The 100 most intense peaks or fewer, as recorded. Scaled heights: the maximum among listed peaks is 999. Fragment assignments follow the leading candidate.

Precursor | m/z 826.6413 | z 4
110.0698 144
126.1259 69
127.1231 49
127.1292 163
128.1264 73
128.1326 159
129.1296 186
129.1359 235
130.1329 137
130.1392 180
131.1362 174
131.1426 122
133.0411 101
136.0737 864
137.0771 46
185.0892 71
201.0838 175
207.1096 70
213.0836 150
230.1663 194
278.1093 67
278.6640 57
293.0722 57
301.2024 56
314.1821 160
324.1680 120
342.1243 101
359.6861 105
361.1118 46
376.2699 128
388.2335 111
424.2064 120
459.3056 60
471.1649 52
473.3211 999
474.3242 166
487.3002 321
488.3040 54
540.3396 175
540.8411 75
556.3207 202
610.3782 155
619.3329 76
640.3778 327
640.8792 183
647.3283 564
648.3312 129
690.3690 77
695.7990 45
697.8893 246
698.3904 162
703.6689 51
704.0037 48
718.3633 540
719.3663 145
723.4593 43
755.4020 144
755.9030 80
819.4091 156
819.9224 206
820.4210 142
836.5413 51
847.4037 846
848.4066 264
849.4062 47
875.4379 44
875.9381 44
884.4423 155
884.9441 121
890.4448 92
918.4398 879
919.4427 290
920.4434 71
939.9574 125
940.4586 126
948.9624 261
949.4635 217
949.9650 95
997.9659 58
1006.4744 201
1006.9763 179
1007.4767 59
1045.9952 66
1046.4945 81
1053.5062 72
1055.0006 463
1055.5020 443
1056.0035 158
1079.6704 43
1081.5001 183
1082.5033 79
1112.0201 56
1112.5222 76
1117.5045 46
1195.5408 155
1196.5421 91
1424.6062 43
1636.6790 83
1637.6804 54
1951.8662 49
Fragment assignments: 376.2699 y1+ +K(+229.16), 473.3211 y2+ +P, 610.3782 y3+ +H, 723.4593 y4+ +I, 836.5413 y5+ +I, 1079.6704 y7+ +SR, 540.3396 y7++, 640.3778 y9++ +AE, 697.8893 y10++ +D, 755.4020 y11++ +D, 819.9224 y12++ +E, 884.4423 y13++ +E, 948.9624 y14++ +E, 1006.4744 y15++ +D, 1055.0006 y16++ +P, 703.6689 y16+++, 1112.0201 y17++ +N, 301.2024 b1+ +(+229.16)-A, 388.2335 b2+ +S, 487.3002 b3+ +V, 647.3283 b4+ +C(+57.02), 718.3633 b5+ +A, 847.4037 b6+ +E, 918.4398 b7+ +A, 1081.5001 b8+ +Y, 1195.5408 b9+ +N, 875.4379 y13-H2O++, 939.9574 y14-H2O++, 997.9659 y15-NH3++, 1045.9952 y16-H2O++, 459.3056 a3+, 619.3329 a4+, 690.3690 a5+, 819.4091 a6+, 890.4448 a7+, 1053.5062 a8+, 185.0892 int. PD-CO, 201.0838 int. AE, 213.0836 int. PD, 278.1093 int. YN, 342.1243 int. PDE, 361.1118 int. C(+57.02)AE, 471.1649 int. PDEE, 110.0698 Imm-H, 133.0411 Imm-C(cam), 136.0737 Imm-Y, 230.1663 whole tag, 126.1259 reporter, 127.1231 reporter, 127.1292 reporter, 128.1264 reporter, 128.1326 reporter, 129.1296 reporter, 129.1359 reporter, 130.1329 reporter, 130.1392 reporter, 131.1362 reporter, 131.1426 reporter, 137.0771 Imm-Y isotope, 474.3242 y2+ isotope, 488.3040 b3+ isotope, 540.8411 y7++ isotope, 640.8792 y9++ isotope, 648.3312 b4+ isotope, 698.3904 y10++ isotope, 704.0037 y16+++ isotope, 719.3663 b5+ isotope, 755.9030 y11++ isotope, 820.4210 y12++ isotope, 848.4066 b6+ isotope, 849.4062 b6+ 2nd isotope, 875.9381 y13-H2O++ isotope, 884.9441 y13++ isotope, 919.4427 b7+ isotope, 920.4434 b7+ 2nd isotope, 940.4586 y14-H2O++ isotope, 949.4635 y14++ isotope, 949.9650 y14++ 2nd isotope, 1006.9763 y15++ isotope, 1007.4767 y15++ 2nd isotope, 1046.4945 y16-H2O++ isotope, 1055.5020 y16++ isotope, 1056.0035 y16++ 2nd isotope, 1082.5033 b8+ isotope, 1112.5222 y17++ isotope, 1196.5421 b9+ isotope
Putative IDs:
#1 (+229.16)-ASVC(+57.02)AEAYNPDEEEDDAESRIIHPK(+229.16) (near certain)
Formula: C134[13C]8H221N35[15N]2O51S | Calculated monoisotopic mass: 3302.5767 Da | Mass error: -12.3 ppm | Share of listed intensity explained: 93% | Bond coverage: 22 of 24 | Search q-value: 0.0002 | Protein match: cAMP-dependent protein kinase type II-beta regulatory subunit (Prkar2b, P31324) | Order not shown by the fragments: A17-E18, S19-R20

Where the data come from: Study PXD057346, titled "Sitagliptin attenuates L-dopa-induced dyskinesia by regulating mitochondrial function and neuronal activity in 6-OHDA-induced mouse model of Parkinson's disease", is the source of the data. Source organism: Mus musculus. Recorded for this sample: run type: fraction series; material: striatum; mixed conditions: vehicle + L-dopa and sitagliptin + L-dopa; fraction: fraction 09. For digestion, trypsin was used. Mass spectrometer: Orbitrap Exploris 240. Fragmentation method: HCD.